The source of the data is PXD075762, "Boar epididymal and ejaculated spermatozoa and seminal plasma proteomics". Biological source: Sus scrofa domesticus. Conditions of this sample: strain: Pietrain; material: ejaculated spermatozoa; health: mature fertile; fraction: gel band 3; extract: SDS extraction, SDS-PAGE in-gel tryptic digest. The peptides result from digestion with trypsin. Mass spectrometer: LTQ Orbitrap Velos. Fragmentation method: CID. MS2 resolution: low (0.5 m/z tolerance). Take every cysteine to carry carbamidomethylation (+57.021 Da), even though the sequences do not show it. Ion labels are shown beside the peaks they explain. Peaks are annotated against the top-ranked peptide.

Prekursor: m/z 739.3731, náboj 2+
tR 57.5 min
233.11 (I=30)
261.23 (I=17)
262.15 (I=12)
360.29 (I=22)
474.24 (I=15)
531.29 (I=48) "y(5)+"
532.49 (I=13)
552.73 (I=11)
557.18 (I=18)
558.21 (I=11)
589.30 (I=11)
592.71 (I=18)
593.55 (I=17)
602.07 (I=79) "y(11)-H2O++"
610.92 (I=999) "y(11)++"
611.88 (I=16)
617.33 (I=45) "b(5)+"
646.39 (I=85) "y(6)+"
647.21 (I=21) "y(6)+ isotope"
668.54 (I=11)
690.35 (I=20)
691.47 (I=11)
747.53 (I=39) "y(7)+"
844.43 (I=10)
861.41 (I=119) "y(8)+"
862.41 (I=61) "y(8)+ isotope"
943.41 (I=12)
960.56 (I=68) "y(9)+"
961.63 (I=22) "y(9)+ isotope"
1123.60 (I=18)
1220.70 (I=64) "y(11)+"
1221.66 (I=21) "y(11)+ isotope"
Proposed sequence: WAPYVNTN[+0.9840]GLVSR (prob. 95%)
Chemical formula: C67H100N18O20
Monoisotopic mass: 1476.7361 Da
Explained intensity: 85%
Backbone bonds with an ion: 6 of 12
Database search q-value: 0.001
Observed mass: 1476.732 Da
Order not fixed by the main ion series: W1-A2, P3-Y4, G9-R13